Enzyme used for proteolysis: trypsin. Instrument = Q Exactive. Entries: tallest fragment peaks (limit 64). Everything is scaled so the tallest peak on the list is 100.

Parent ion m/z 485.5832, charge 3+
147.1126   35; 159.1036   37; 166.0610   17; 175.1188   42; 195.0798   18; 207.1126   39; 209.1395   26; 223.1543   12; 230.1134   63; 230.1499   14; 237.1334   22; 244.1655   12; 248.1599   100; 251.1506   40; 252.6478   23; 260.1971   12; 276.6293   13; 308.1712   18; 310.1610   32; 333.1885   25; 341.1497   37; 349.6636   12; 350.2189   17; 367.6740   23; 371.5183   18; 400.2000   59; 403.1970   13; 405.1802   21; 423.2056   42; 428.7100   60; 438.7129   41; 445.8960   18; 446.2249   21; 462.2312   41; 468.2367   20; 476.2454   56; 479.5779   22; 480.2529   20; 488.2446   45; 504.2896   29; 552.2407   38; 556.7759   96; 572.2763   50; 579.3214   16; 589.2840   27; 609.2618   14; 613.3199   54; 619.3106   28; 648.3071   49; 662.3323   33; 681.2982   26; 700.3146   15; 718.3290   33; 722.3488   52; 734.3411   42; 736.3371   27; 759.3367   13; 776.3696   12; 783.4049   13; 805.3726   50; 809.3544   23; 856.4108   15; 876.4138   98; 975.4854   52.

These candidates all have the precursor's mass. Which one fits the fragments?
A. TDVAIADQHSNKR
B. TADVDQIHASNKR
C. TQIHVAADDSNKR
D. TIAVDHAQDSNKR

Selected: C, TQIHVAADDSNKR.

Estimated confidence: 0.99
Fragment annotation: 175.12: y(1) | 504.29: y(4) | 252.65: y(4)^2 | 619.31: y(5) | 310.16: y(5)^2 | 734.34: y(6) | 367.67: y(6)^2 | 805.37: y(7) | 403.20: y(7)^2 | 876.41: y(8) | 438.71: y(8)^2 | 975.49: y(9) | 488.24: y(9)^2 | 556.78: y(10)^2 | 371.52: y(10)^3 | 613.32: y(11)^2 | 230.11: b(2) | 480.25: b(4) | 579.32: b(5) | 479.58: precursor-18^3 | 350.22: int IHV
Looks chimeric with: IGHDLADTK (2+, m/z 485.25): 147.11: y(1) | 248.16: y(2) | 308.17: b(3) | 662.33: y(6) | 722.35: b(7) | 856.41: y(8)